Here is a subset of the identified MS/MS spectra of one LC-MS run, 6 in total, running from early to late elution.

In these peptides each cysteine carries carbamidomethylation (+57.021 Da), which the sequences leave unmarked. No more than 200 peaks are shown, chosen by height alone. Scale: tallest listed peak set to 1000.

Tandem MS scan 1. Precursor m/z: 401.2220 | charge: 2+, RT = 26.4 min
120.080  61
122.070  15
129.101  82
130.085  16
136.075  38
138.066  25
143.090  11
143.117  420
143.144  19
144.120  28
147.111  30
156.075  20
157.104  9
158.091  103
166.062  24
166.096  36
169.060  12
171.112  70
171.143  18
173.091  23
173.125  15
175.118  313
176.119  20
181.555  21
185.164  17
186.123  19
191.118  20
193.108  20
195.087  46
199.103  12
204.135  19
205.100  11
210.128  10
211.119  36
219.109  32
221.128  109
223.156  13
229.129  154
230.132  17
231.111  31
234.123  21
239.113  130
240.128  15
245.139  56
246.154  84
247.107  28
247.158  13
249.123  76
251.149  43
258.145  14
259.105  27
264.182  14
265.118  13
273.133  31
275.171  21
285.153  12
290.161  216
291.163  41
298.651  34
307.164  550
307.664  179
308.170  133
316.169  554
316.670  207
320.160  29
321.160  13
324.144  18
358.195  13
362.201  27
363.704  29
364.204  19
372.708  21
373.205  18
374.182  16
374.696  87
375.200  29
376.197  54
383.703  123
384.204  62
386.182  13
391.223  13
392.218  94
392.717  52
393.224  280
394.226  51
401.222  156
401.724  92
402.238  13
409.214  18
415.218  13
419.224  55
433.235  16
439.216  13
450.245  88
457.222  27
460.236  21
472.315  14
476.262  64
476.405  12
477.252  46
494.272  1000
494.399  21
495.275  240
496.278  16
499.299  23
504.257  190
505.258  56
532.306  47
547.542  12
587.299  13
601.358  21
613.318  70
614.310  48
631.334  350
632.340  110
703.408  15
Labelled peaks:
175.118,y1
246.154,y2
393.224,y3
494.272,y4
631.334,y5
316.169,y5²⁺
372.708,y6²⁺
171.112,b2
409.214,b4
158.091,y1-NH3
229.129,y2-NH3
376.197,y3-NH3
476.262,y4-H2O
477.252,y4-NH3
613.318,y5-H2O
614.310,y5-NH3
307.164,y5-H2O²⁺
363.704,y6-H2O²⁺
290.161,b3-H2O
143.117,a2
392.218,precursor-H2O²⁺
401.222,precursor²⁺
191.118,int. FA-CO
211.119,int. HT-CO
219.109,int. FA
221.128,int. TF-CO
223.156,int. LH-CO
231.111,int. TF-H2O
239.113,int. HT
249.123,int. TF
251.149,int. LH
320.160,int. TFA
386.182,int. HTF
120.080,imm(F)
144.120,a2 isotope
176.119,y1 isotope
230.132,y2-NH3 isotope
247.158,y2 isotope
291.163,b3-H2O isotope
307.664,y5-H2O²⁺ isotope
316.670,y5²⁺ isotope
364.204,y6-H2O²⁺ isotope
392.717,precursor-H2O²⁺ isotope
394.226,y3 isotope
401.724,precursor²⁺ isotope
495.275,y4 isotope
496.278,y4 2nd isotope
632.340,y5 isotope
Potential peptides:
1. GLHTFAR: 0.99
Backbone bonds with an ion: 6 of 6 | Order taken from the database: none

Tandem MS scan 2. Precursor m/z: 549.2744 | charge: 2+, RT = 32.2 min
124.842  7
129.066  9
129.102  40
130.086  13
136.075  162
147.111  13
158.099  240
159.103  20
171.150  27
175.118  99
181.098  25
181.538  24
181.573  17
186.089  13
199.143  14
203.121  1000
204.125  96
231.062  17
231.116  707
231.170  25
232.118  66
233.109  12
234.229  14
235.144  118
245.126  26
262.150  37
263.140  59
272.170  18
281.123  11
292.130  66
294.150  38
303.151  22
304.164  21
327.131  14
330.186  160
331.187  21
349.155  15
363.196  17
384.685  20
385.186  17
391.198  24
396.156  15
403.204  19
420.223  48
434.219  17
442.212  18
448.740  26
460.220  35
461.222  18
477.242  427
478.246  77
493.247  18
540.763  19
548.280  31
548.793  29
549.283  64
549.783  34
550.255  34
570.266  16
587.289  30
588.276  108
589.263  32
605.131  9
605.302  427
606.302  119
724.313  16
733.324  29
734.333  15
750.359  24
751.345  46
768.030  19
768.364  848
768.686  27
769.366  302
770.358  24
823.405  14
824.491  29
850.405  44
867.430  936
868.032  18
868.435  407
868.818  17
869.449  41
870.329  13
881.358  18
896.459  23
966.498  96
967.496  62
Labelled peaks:
175.118,y1
262.150,y2
363.196,y3
420.223,y4
477.242,y5
605.302,y6
303.151,y6²⁺
768.364,y7
384.685,y7²⁺
867.430,y8
434.219,y8²⁺
966.498,y9
231.116,b2
330.186,b3
493.247,b4
245.126,y2-NH3
460.220,y5-NH3
587.289,y6-H2O
588.276,y6-NH3
294.150,y6-H2O²⁺
750.359,y7-H2O
751.345,y7-NH3
850.405,y8-NH3
203.121,a2
540.763,precursor-NH3²⁺
171.150,int. VV-CO
186.089,int. QG
199.143,int. VV
235.144,int. VY-CO
263.140,int. VY
292.130,int. YQ
391.198,int. VYQ
136.075,imm(Y)
204.125,a2 isotope
232.118,b2 isotope
331.187,b3 isotope
385.186,y7²⁺ isotope
461.222,y5-NH3 isotope
478.246,y5 isotope
606.302,y6 isotope
769.366,y7 isotope
868.435,y8 isotope
967.496,y9 isotope
Potential peptides:
1. MVVYQGGTSR: 0.99
Backbone bonds with an ion: 9 of 9 | Order taken from the database: none

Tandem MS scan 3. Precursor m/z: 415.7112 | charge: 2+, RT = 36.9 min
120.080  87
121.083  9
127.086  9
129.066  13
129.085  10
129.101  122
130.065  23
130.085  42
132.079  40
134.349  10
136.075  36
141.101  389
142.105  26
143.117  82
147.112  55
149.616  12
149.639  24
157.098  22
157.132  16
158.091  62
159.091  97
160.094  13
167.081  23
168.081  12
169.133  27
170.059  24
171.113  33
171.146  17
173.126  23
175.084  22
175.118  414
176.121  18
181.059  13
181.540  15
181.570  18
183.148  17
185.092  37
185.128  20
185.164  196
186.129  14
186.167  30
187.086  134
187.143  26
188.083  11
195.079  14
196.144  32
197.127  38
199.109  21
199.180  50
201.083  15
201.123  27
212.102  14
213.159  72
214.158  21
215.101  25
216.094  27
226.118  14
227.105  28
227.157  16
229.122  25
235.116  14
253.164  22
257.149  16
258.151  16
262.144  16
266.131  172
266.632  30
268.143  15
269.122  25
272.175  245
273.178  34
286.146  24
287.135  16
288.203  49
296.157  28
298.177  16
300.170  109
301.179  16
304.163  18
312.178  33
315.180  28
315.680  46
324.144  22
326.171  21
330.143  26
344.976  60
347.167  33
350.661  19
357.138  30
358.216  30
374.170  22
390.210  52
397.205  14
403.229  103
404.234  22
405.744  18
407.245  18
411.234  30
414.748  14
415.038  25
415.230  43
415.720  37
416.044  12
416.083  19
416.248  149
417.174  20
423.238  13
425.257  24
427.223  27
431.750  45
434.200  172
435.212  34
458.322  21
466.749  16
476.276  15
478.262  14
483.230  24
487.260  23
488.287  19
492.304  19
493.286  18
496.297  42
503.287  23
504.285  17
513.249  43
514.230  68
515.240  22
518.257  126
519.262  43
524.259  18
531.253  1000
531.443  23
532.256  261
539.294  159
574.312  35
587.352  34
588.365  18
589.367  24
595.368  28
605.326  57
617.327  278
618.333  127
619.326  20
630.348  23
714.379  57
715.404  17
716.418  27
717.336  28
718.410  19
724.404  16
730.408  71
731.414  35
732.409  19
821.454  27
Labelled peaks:
175.118,y1
347.167,y3
434.200,y4
531.253,y5
266.131,y5²⁺
717.336,y6
300.170,b2
158.091,y1-NH3
330.143,y3-NH3
513.249,y5-H2O
514.230,y5-NH3
350.661,y6-NH3²⁺
272.175,a2
357.138,int. PSGD
159.091,imm(W)
160.094,imm(W) isotope
176.121,y1 isotope
266.632,y5²⁺ isotope
273.178,a2 isotope
532.256,y5 isotope
Potential peptides:
1. LWPSGDR: 0.98
Backbone bonds with an ion: 5 of 6 | Order taken from the database: G5-D6

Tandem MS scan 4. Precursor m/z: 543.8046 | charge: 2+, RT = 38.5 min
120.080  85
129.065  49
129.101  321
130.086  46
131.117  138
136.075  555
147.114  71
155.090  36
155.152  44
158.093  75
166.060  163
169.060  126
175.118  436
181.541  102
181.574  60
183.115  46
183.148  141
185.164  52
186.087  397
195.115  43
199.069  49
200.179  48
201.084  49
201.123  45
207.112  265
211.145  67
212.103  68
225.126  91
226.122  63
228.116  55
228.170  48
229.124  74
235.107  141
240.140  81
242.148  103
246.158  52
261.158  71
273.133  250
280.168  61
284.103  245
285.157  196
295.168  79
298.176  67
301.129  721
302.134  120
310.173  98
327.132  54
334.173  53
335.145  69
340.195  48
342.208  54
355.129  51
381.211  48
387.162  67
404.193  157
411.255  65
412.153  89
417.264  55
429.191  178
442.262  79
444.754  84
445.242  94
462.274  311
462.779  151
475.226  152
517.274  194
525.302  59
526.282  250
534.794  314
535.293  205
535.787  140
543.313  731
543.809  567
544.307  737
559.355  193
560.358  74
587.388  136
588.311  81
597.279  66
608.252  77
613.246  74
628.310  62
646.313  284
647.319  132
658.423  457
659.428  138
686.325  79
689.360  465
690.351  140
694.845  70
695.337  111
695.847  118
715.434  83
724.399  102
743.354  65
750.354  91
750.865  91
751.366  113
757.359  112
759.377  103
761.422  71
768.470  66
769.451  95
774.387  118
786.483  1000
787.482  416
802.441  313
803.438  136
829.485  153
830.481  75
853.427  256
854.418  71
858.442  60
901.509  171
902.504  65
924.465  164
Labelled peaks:
175.118,y1
246.158,y2
559.355,y5
658.423,y6
786.483,y7
462.274,y8²⁺
301.129,b2
429.191,b3
158.093,y1-NH3
768.470,y7-H2O
769.451,y7-NH3
597.279,b5-H2O
273.133,a2
534.794,precursor-H2O²⁺
543.809,precursor²⁺
136.075,imm(Y)
302.134,b2 isotope
462.779,y8²⁺ isotope
535.293,precursor-H2O²⁺ isotope
544.307,precursor²⁺ isotope
560.358,y5 isotope
659.428,y6 isotope
787.482,y7 isotope
Potential peptides:
1. YHQVSLLAR: 0.99
Backbone bonds with an ion: 6 of 8 | Order taken from the database: S5-L7

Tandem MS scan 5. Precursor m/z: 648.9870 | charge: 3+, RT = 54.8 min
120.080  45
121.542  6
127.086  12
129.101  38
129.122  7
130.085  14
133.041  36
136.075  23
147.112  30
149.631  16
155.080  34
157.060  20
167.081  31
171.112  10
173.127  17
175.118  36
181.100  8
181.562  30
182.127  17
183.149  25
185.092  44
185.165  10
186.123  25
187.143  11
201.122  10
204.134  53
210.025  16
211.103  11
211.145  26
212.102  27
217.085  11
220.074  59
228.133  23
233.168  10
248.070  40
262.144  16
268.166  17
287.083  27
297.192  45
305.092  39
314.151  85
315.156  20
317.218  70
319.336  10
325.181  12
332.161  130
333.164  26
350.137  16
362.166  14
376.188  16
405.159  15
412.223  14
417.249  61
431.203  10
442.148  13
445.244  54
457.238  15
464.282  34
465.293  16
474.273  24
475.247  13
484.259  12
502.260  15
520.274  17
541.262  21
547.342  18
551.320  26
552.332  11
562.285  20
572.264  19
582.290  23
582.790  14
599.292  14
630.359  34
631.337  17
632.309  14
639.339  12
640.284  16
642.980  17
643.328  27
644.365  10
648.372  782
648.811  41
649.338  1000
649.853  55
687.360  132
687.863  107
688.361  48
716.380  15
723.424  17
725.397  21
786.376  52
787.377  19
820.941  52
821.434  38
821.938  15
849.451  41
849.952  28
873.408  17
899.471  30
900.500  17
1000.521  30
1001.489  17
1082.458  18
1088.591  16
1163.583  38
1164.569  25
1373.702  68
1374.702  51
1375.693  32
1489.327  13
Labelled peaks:
147.112,y1
262.144,y2
376.188,y3
475.247,y4
562.285,y5
786.376,y7
899.471,y8
1000.521,y9
1163.583,y10
582.290,y10²⁺
1373.702,y12
687.360,y12²⁺
820.941,y15²⁺
849.451,y16²⁺
248.070,b2
305.092,b3
129.101,y1-H2O
130.085,y1-NH3
457.238,y4-H2O
287.083,b3-H2O
133.041,a1
220.074,a2
642.980,precursor-H2O³⁺
643.328,precursor-NH3³⁺
212.102,int. GPG
268.166,int. PGL
725.397,int. PLYTLH
136.075,imm(Y)
582.790,y10²⁺ isotope
687.863,y12²⁺ isotope
688.361,y12²⁺ 2nd isotope
787.377,y7 isotope
849.952,y16²⁺ isotope
1374.702,y12 isotope
Potential peptides:
1. CSGPGLPLYTLHSSVNDK: 0.99
Backbone bonds with an ion: 12 of 17 | Order taken from the database: C1-S2, P4-L6, P7-L8, H12-S13

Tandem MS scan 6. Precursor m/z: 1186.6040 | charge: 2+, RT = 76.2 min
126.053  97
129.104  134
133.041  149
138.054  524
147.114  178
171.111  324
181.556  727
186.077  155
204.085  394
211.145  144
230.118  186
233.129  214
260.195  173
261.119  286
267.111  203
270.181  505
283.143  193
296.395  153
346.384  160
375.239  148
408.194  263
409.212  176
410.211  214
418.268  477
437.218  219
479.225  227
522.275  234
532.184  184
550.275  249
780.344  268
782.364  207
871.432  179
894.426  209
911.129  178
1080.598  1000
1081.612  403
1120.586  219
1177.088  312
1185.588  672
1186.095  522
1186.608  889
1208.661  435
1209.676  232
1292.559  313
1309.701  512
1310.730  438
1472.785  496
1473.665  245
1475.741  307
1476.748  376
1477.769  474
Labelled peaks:
147.114,y1
260.195,y2
418.268,y4
1080.598,y10
1208.661,y12
1309.701,y13
1472.785,y14
171.111,b2
270.181,b3
479.225,int. APYF
133.041,imm(C(cam))
Potential peptides:
1. IGVVGGCQEYTGAPYFAAISALK: 0.90
Backbone bonds with an ion: 9 of 22 | Order taken from the database: I1-G2, V4-E9, G12-A13, P14-I19, S20-A21

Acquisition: The sample was taken from Homo sapiens. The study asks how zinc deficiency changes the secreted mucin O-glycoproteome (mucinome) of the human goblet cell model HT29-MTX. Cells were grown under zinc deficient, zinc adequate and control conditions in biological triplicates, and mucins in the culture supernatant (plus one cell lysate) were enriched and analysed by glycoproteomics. enzyme=trypsin. Instrument: Orbitrap Eclipse; fragmentation: HCD.